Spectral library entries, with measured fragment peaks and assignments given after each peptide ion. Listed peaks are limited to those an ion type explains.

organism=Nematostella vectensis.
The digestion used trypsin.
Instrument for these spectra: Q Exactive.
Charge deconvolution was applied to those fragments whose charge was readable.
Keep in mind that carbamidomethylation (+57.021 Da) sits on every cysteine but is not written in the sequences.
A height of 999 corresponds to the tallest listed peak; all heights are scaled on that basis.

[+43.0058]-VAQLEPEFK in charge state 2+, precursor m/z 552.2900
84.045 [143] = immonium E-H2O
84.081 [85] = immonium K-NH3
86.097 [999] = immonium L/I
101.071 [157] = immonium Q
102.055 [146] = immonium E
115.087 [719] = a1
120.081 [256] = immonium F
129.102 [145] = y1-H2O
130.086 [88] = y1-NH3
143.082 [641] = b1
147.113 [94] = y1
214.118 [174] = b2
277.154 [682] = y2-NH3
294.181 [223] = y2
342.177 [102] = b3
406.195 [249] = y3-NH3
520.276 [605] = y4
631.309 [96] = y5-H2O
649.323 [78] = y5
762.408 [258] = y6
872.447 [131] = y7-H2O
873.438 [47] = y7-NH3
961.497 [194] = y8
Certainty: 90%

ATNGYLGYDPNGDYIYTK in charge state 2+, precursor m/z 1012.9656
147.113 [46] = y1
172.072 [34] = internal NG
216.099 [24] = internal TN
221.091 [23] = internal GY
248.160 [113] = y2
269.124 [40] = b3-H2O
273.118 [28] = internal TNG
335.136 [149] = internal NGY
344.156 [169] = b4
384.151 [82] = internal DPNG
411.222 [205] = y3
448.216 [24] = internal NGYL
479.224 [173] = a5
489.211 [85] = b5-H2O
490.194 [80] = b5-NH3
507.219 [75] = b5
524.308 [69] = y4
547.214 [68] = internal PNGDY
602.295 [91] = b6-H2O
603.282 [79] = b6-NH3
660.303 [85] = b7-NH3
687.369 [187] = y5
823.361 [34] = b8-NH3
859.419 [39] = y7
1052.494 [65] = y9-H2O
1070.514 [999] = y9
1185.539 [310] = y10
1321.533 [24] = b13-NH3
1348.605 [120] = y11
1405.625 [672] = y12
1518.704 [373] = y13
Certainty: 99%

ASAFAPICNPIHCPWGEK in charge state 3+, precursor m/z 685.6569
147.112 [52] = y1
159.076 [51] = b2
159.091 [28] = immonium W
169.097 [16] = internal AP
183.149 [113] = internal PI-CO
191.118 [98] = internal AF-CO
211.143 [49] = internal PI
212.103 [203] = b3-H2O
219.113 [71] = internal AF
230.114 [53] = b3
282.180 [17] = internal API
288.133 [36] = internal SAF-H2O
290.149 [15] = internal AFA
306.144 [41] = internal SAF
333.176 [52] = y3
349.185 [48] = a4
359.170 [46] = b4-H2O
371.175 [53] = internal PIC
377.179 [49] = b4
448.215 [14] = b5
485.215 [50] = internal PICN
616.307 [125] = y5
755.846 [47] = y12++
776.333 [104] = y6
1123.532 [184] = y9
1237.573 [55] = y10
1397.607 [180] = y11
1590.719 [68] = y13-NH3
1607.743 [999] = y13
1678.779 [324] = y14
Certainty: 99%

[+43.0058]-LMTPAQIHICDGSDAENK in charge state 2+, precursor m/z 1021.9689
147.113 [42] = y1
157.097 [118] = b1
244.092 [32] = internal EN
244.129 [30] = y2-NH3
261.156 [149] = y2
288.137 [189] = b2
297.156 [238] = internal PAQ
389.190 [33] = b3
410.240 [28] = internal PAQI
461.234 [109] = y4
660.380 [53] = internal PAQIHI
720.317 [171] = y7
819.369 [37] = y15-NH3++
869.398 [35] = y16-H2O++
878.405 [40] = y16++
878.913 [47] = y16++ M+1
943.928 [32] = y17++
995.373 [143] = y9
1108.455 [98] = y10
1245.508 [291] = y11
1358.596 [38] = y12
1654.754 [999] = y15
Certainty: 90%